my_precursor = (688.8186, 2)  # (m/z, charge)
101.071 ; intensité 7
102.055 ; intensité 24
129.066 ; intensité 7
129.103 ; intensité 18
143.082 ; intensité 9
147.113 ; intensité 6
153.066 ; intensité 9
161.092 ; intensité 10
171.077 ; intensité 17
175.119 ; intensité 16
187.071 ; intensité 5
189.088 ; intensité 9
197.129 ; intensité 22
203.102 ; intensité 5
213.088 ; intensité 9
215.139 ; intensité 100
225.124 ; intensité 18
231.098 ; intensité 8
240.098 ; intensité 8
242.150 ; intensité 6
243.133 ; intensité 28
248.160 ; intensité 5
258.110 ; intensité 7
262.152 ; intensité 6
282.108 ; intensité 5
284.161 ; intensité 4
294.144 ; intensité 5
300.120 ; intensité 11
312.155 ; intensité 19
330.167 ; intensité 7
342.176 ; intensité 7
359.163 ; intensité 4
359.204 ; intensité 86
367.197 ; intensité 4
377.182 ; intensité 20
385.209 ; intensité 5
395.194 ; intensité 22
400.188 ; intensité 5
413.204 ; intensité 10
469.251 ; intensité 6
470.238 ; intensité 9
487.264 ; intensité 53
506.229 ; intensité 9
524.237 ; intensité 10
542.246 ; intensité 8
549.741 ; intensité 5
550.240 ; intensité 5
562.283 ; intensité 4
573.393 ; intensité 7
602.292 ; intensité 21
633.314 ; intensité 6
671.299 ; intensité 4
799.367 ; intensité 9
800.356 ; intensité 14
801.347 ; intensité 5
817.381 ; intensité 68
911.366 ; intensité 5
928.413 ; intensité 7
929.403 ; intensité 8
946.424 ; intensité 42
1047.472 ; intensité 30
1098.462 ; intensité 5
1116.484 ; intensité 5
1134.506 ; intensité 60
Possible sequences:
1. ELSTEQSDQPSR (99%)
PTMs: none | Chemical formula: C54H89N17O25 | Backbone bonds with an ion: 9 of 11 | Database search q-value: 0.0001 | Precursor neutral mass: 1375.623 Da | Order taken from the database: E1-L2, Q6-S7
Ion assignments: 175.119 [y1], 262.152 [y2], 359.204 [y3], 487.264 [y4], 602.292 [y5], 817.381 [y7], 946.424 [y8], 1047.472 [y9], 524.237 [y9++], 1134.506 [y10], 243.133 [b2], 330.167 [b3], 342.176 [y3-NH3], 469.251 [y4-H2O], 470.238 [y4-NH3], 799.367 [y7-H2O], 800.356 [y7-NH3], 400.188 [y7-H2O++], 928.413 [y8-H2O], 929.403 [y8-NH3], 1116.484 [y10-H2O], 225.124 [b2-H2O], 312.155 [b3-H2O], 413.204 [b4-H2O], 542.246 [b5-H2O], 1098.462 [b10-NH3], 102.055 [a1], 215.139 [a2], 161.092 [ST-CO internal], 171.077 [ST-H2O internal], 189.088 [ST internal], 203.102 [TE-CO internal], 213.088 [TE-H2O internal], 231.098 [TE internal], 240.098 [EQ-H2O internal], 258.110 [EQ internal], 101.071 [immonium Q]

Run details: Taxonomy: Mus musculus. Recorded for this sample: strain: B16F10; material: cells; genotype: stable expression of TurboID-MFN2; extract: streptavidin pull-down of biotinylated proteins. Enzymatic digestion was performed using trypsin. Fragmentation: HCD; instrument: Q Exactive.